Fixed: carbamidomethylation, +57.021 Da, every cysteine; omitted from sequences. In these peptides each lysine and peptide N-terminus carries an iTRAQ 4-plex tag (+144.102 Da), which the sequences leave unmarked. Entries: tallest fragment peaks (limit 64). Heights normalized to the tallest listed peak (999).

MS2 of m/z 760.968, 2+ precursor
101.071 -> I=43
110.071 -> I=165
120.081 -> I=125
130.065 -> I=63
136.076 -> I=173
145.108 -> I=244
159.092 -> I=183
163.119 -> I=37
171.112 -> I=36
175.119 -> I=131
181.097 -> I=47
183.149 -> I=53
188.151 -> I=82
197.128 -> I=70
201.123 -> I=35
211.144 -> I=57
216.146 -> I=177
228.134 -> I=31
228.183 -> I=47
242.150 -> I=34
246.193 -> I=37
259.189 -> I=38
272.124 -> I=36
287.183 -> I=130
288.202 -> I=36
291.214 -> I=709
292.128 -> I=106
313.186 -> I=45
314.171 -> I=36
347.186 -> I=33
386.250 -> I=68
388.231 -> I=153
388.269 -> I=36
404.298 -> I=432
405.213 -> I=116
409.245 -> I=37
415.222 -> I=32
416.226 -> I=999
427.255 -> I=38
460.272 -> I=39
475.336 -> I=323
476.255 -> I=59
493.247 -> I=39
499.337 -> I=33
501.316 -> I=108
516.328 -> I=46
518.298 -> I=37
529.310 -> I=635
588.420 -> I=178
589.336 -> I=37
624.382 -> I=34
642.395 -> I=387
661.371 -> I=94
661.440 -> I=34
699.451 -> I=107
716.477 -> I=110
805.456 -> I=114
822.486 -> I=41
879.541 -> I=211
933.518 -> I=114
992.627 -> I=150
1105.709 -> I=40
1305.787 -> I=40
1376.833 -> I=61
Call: AAEILYQLALK (confident)
Modifications: only the fixed ones; Elemental formula: C66[13C]6H121N15[15N]2O18; Calculated mass: 1519.9218 Da; Explained intensity: 77%; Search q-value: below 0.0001; Source protein: Alpha-mannosidase 2 (Man2a1, P27046); Residues the ladder does not order: none
Marked peaks: 416.226: b(3), 291.214: y(1), 529.310: b(4), 404.298: y(2), 642.395: b(5), 475.336: y(3), 145.108: tag ion, 879.541: y(6), 588.420: y(4), 216.146: b(1), 136.076: immonium Y, 388.231: a(3), 992.627: y(7), 287.183: b(2), 405.213: int(LYQ), 933.518: b(7), 805.456: b(6), 716.477: y(5), 501.316: a(4), 699.451: y(5)-17, 292.128: int(YQ), 188.151: a(1), 313.186: int(QLA), 101.071: immonium Q, 1105.709: y(8), 1305.787: y(10), 427.255: int(AEIL), 259.189: a(2), 518.298: int(ILYQ), 314.171: int(AEI), 242.150: int(QL), 624.382: b(5)-18

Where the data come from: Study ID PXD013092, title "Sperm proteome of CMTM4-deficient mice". Material from Mus musculus was analysed. Sample conditions: material: sperm; itraq mix: Cmtm4 knockout and wild type. The digest was prepared with trypsin. The instrument was Q Exactive.